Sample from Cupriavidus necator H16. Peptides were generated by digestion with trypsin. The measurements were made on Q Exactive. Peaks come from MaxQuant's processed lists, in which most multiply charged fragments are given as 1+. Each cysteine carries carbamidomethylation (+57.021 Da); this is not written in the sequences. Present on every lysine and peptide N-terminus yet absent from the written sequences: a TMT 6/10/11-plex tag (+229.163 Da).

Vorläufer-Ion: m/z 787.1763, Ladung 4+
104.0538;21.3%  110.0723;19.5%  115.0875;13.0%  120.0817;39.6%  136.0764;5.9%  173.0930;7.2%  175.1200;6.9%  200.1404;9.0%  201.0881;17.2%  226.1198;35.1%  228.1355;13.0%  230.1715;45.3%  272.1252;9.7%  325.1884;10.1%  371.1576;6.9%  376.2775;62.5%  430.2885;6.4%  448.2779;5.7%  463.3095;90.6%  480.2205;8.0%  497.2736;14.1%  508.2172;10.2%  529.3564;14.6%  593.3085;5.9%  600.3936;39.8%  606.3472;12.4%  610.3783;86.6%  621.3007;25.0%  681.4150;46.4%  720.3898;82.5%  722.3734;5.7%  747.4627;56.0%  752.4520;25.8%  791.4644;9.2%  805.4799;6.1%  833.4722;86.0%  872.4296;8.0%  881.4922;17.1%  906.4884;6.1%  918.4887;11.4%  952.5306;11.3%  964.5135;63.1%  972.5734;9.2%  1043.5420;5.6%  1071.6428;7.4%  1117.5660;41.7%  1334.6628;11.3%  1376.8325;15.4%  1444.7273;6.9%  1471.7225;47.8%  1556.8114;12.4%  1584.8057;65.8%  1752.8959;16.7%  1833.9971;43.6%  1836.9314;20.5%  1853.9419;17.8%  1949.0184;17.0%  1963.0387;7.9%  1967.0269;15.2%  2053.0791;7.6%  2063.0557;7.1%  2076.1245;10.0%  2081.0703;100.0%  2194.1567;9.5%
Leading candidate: AFSANLMPGTDHLPATLNIAEAAFSK - confident, 99%
PTMs: only the fixed ones | Monoisotopic mass: 3144.6684 Da | Matched intensity: 75% | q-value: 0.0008 | Taxon: Cupriavidus necator | Observed mass: 3144.676 Da
Fragment ions:
* 104.05 = imm(M)
* 110.07 = imm(H)
* 120.08 = imm(F)
* 173.09 = internal-AT
* 200.14 = internal-NL-CO
* 201.09 = internal-AE
* 228.14 = internal-NL
* 230.17 = whole tag
* 272.13 = internal-AEA
* 371.16 = internal-PGTD
* 376.28 = y1
* 448.28 = b2
* 463.31 = y2
* 497.27 = internal-PATLN
* 508.22 = internal-PGTDH
* 606.35 = b4
* 610.38 = y3
* 621.30 = internal-PGTDHL
* 681.42 = y4
* 720.39 = b5
* 752.45 = y5
* 805.48 = a6
* 833.47 = b6
* 881.49 = y6
* 952.53 = y7
* 964.51 = b7
* 1334.66 = b11
* 1471.72 = b12
* 1556.81 = a13
* 1584.81 = b13
* 1752.90 = b15
* 1836.93 = b16-NH3
* 1853.94 = b16
* 1949.02 = b17-H2O
* 1967.03 = b17
* 2053.08 = a18
* 2063.06 = b18-H2O
* 2081.07 = b18
* 2194.16 = b19